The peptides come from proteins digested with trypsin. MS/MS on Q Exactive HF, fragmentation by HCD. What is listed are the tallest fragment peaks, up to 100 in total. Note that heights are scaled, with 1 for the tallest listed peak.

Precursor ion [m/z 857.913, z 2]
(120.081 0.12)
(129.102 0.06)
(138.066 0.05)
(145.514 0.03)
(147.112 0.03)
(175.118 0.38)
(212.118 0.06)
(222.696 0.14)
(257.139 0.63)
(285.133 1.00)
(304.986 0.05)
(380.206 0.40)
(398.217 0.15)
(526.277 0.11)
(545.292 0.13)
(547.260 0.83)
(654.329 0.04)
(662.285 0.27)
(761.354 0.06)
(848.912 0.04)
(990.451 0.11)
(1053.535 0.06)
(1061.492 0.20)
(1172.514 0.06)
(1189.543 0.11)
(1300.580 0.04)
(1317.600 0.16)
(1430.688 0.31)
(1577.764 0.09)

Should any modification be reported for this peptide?
Yes. Modification entry: deamidation on N10.

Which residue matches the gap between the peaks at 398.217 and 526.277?
Here the gap is 128.060, a match for glutamine (Q) with its residue mass of 128.059.

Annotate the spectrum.
120.081 is immonium F | 175.118 is y1 | 257.139 is a2 | 285.133 is b2 | 380.206 is b3-H2O | 398.217 is b3 | 526.277 is b4 | 547.260 is y4 | 654.329 is b5 | 662.285 is y5 | 761.354 is y6 | 848.912 is prec-H2O^2+ | 990.451 is y8 | 1053.535 is b9 | 1061.492 is y9 | 1172.514 is y10-NH3 | 1189.543 is y10 | 1300.580 is y11-NH3 | 1317.600 is y11 | 1430.688 is y12 | 1577.764 is y13

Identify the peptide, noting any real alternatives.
{"HFLQQATQVN(+0.98)AWDR": "99%"}

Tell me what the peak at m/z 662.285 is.
m/z 662.285, ion y5, the last 5 residues (NAWDR), charge 1+.

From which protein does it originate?
Nuclear pore glycoprotein p62 (Nup62, Q63850), residues 354 to 367.